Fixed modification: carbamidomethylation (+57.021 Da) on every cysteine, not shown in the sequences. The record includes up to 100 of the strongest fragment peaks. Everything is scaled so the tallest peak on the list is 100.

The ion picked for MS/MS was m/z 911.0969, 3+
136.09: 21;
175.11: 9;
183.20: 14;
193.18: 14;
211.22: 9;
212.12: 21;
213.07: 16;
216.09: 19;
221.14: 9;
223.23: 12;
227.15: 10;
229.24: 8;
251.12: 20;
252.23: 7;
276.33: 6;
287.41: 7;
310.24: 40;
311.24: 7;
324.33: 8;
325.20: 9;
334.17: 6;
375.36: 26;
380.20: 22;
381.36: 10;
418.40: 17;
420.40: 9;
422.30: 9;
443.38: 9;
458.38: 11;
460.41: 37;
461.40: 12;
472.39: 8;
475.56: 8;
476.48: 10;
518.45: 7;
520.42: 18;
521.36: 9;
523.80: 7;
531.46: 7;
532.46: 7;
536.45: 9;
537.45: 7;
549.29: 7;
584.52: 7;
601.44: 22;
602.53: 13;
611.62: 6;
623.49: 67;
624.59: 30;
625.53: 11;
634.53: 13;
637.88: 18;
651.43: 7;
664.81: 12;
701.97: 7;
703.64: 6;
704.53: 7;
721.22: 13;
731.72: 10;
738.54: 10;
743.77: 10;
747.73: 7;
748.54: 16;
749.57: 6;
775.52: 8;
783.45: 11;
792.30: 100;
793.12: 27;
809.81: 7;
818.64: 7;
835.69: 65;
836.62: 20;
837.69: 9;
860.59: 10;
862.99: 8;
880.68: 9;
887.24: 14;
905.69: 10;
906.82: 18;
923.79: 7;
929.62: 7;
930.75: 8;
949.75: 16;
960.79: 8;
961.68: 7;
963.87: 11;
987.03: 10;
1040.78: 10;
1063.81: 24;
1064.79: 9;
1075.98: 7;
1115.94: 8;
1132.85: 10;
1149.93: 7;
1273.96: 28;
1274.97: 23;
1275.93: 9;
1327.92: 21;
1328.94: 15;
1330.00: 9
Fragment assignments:
mz,ion
276.33,y2
460.41,y4
623.49,y5
738.54,y6
835.69,y7
949.75,y8
475.56,y8^2
1063.81,y9
1273.96,y11
743.77,y13^2
792.30,y14^2
221.14,b2
923.79,b8
1149.93,b10
818.64,y7-NH3
531.46,b5-H2O
721.22,b13-H2O^2
461.40,y4 isotope
624.59,y5 isotope
836.62,y7 isotope
1064.79,y9 isotope
1274.97,y11 isotope
Interpretation: GYLNTPNYPEPPDPLNNPDYPSTR
Probability correct: 99%
Mods: none | Monoisotopic mass: 2730.2562 Da | Share of listed intensity explained: 36% | Cleavages seen: 12 of 23 | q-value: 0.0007 | Precursor neutral mass: 2730.269 Da | Stretches of unproven order: G1-Y2, L3-Y8, P9-E10, P12-D13, P14-L15, P21-S22, T23-R24

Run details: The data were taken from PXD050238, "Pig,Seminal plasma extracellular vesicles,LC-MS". The sample material stems from Sus scrofa domesticus. Sample details: strain: Yorkshire; material: seminal plasma extracellular vesicles; extract: ultracentrifugation-isolated vesicles, urea lysis, FASP trypsin digest. Enzymatic digestion was performed using trypsin. Spectra were acquired by HCD fragmentation; the instrument was Orbitrap Fusion. Fragments were measured at unit resolution, so match them within 0.5 m/z.